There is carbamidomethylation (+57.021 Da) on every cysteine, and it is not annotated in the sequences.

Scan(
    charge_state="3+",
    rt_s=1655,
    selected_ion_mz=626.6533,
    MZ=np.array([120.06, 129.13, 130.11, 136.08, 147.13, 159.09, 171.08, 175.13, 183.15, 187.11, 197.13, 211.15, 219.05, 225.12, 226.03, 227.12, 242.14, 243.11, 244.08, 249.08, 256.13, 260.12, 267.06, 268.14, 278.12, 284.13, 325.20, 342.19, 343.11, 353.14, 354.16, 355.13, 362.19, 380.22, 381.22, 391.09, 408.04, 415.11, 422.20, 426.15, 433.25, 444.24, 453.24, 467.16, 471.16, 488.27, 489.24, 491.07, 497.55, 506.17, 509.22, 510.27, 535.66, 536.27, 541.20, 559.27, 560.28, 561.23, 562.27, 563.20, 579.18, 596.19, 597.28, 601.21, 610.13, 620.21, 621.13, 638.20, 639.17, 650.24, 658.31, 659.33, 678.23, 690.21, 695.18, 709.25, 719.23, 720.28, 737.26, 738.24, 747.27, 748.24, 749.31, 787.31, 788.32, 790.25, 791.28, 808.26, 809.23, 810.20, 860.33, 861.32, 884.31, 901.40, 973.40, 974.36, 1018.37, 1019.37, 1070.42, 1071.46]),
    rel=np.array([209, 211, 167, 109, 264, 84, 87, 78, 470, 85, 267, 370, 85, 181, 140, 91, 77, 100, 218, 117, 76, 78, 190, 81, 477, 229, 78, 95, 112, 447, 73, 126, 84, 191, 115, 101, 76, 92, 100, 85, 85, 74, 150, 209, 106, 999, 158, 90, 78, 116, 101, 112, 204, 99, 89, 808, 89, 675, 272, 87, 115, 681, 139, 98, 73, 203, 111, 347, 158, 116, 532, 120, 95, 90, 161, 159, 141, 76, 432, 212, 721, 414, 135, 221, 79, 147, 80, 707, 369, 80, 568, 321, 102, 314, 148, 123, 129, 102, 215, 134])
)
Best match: EHIEEVAPLIGEPWMK
Match probability: 0.99
Mods: none
Molecular formula: C86H132N20O25S
Calculated monoisotopic mass: 1876.9393 Da
Error: -0.7 ppm
Matched intensity: 42%
Bonds covered: 13 of 15
Species: Drosophila melanogaster
Precursor neutral mass: 1876.938 Da
Ion assignments: 147.13: y1, 159.09: Imm-W, 260.12: y2-18, 267.06: b2, 278.12: y2, 380.22: b3, 444.24: b8-18(2+), 453.24: b8(2+), 509.22: b4, 535.66: y9(2+), 561.23: y4, 562.27: y4 M+1, 610.13: a5, 620.21: b5-18, 638.20: b5, 639.17: b5 M+1, 690.21: y5, 709.25: a6, 719.23: b6-18, 720.28: b6-18 M+1, 737.26: b6, 738.24: b6 M+1, 747.27: y6, 748.24: y6 M+1, 808.26: b7, 809.23: b7 M+1, 860.33: y7, 861.32: y7 M+1, 973.40: y8, 1018.37: b9, 1019.37: b9 M+1, 1070.42: y9, 1071.46: y9 M+1

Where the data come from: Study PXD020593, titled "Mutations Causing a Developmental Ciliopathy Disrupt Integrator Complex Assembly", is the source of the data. Species in the dataset: Drosophila melanogaster and Homo sapiens. Conditions of this sample: strain: S2. Digestion enzyme: trypsin. The instrument used was Orbitrap Fusion. Expect fragment mass errors of up to 0.5 m/z.